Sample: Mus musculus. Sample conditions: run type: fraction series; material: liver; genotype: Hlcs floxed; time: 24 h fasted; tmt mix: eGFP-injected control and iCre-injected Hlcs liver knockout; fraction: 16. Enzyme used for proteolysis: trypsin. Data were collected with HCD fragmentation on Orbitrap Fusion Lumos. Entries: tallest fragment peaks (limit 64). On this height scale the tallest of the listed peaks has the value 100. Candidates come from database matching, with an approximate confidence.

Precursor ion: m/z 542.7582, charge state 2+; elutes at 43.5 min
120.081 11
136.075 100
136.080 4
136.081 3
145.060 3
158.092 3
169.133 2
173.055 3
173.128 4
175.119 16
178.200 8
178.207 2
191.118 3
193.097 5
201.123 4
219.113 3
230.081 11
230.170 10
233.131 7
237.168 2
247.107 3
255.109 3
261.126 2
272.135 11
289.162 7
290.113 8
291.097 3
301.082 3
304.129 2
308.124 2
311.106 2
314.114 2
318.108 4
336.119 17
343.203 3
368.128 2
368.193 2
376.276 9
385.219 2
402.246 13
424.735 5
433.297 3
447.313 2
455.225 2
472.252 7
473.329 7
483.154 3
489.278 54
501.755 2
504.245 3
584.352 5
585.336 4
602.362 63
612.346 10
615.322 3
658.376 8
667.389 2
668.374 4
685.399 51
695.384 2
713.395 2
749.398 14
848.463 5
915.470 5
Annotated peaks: y1 +R 175.119, y2 +N 289.162, y3 +L 402.246, y4 +S 489.278, y5 +L 602.362, y6 +M(+15.99) 749.398, b2 +DG 173.055, b3 +Y 336.119, b4 +M(+15.99) 483.154, y1-17 158.092, y2-17 272.135, y3-17 385.219, y4-17 472.252, y5-18 584.352, y5-17 585.336, y6-64 685.399, y7-64 848.463, b3-18 318.108, a2 145.060, a3 308.124, internal LS-28 173.128, internal LS 201.123, internal M(+15.99)L-28 233.131, internal M(+15.99)L 261.126, internal YM(+15.99) 311.106, internal GYM(+15.99) 368.128, imm. Y 136.075
Possible sequences:
1) DGYM(+15.99)LSLNR: 99%
Modifications: oxidation on M4; Formula: C45H73N13O16S; Explained intensity: 72%; Bond coverage: 7 of 8; Protein match: Fetuin-B (Fetub, Q9QXC1); Taxon: Mus musculus; Neutral mass: 1083.502 Da